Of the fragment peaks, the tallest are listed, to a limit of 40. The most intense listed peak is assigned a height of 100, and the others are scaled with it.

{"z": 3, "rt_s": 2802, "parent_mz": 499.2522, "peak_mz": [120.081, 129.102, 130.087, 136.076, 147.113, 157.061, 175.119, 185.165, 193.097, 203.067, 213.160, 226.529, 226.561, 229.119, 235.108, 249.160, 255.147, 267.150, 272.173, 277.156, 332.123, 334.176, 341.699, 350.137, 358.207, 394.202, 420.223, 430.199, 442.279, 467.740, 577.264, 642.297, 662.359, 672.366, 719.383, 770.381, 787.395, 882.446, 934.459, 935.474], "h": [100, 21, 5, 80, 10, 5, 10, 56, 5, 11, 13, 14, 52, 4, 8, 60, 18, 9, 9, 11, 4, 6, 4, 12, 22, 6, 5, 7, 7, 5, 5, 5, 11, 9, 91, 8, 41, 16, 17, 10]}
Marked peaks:
120.081: immonium F
129.102: y1-H2O
130.087: y1-NH3
147.113: y1
185.165: a2
213.160: b2
332.123: internal SDF-H2O
350.137: internal SDF
358.207: y3
394.202: y7^2+
467.740: y8^2+
642.297: y11^2+
672.366: y6
770.381: y7-NH3
787.395: y7
934.459: y8
Shortlist:
- LVSDFFN[Deamidated]GKEPNK - 0.98
Chemical formula: C68H102N16O22 | Theoretical neutral mass: 1494.7355 Da | Precursor error: -0.5 ppm | Matched intensity: 42% | Measured neutral mass: 1494.735 Da | Stretches of unproven order: L1-V2, S3-F5, G8-E10, P11-N12

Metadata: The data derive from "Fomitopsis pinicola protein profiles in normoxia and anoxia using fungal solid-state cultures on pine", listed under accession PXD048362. The sample is from Fomitopsis pinicola. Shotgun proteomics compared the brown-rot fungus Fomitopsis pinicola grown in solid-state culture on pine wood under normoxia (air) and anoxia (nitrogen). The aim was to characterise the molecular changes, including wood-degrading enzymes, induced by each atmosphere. Protease used: trypsin. Recorded on Orbitrap Exploris 480.